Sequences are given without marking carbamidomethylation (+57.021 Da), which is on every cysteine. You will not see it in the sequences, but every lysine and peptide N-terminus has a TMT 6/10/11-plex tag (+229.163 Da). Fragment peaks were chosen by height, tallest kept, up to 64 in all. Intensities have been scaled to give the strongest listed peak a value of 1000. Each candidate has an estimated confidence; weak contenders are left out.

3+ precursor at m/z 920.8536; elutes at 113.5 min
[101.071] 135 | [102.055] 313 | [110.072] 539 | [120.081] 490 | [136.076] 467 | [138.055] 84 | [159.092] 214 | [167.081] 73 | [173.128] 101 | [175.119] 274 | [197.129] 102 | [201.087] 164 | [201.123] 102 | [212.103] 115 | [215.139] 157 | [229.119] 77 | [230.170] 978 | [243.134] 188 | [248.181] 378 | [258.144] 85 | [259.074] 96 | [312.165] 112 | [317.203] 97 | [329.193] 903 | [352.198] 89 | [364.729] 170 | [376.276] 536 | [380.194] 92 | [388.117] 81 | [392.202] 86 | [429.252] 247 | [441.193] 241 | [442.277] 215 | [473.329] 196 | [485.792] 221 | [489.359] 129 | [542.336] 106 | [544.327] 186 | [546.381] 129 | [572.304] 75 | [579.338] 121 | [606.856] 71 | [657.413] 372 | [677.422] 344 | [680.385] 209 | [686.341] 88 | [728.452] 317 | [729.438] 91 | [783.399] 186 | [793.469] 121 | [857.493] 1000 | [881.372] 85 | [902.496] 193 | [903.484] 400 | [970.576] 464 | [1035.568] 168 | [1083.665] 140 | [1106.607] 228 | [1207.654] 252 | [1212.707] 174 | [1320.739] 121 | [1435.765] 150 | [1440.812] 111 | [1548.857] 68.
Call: SLGGLAELLELDLTANQLTHLPGR
Estimated confidence: 0.99
Matched intensity: 60%; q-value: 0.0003; Protein: Insulin-like growth factor-binding protein complex acid labile subunit (IGFALS, A0AAA9TBM6); Neutral mass: 2759.539 Da
Explained peaks: 857.49 = b7, 230.17 = whole tag, 329.19 = y3, 110.07 = imm H, 970.58 = b8, 657.41 = b5, 728.45 = b6, 102.06 = imm E, 175.12 = y1, 1207.65 = y11, 1106.61 = y10, 442.28 = y4, 680.39 = y6, 243.13 = internal EL, 544.33 = b4, 1212.71 = b10, 1035.57 = y9, 201.09 = internal AE, 215.14 = internal LT, 1435.77 = y13, 1083.67 = b9, 101.07 = imm Q, 579.34 = y5, 793.47 = y7, 1320.74 = y12, 312.17 = y3-NH3, 1440.81 = b12, 197.13 = internal LT-H2O, 201.12 = internal LD-CO, 317.20 = b1, 352.20 = internal LTH, 229.12 = internal LD, 1548.86 = y14

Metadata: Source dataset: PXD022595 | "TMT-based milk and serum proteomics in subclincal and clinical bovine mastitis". Organism: Bos taurus. Protease: trypsin. Source instrument: Q Exactive.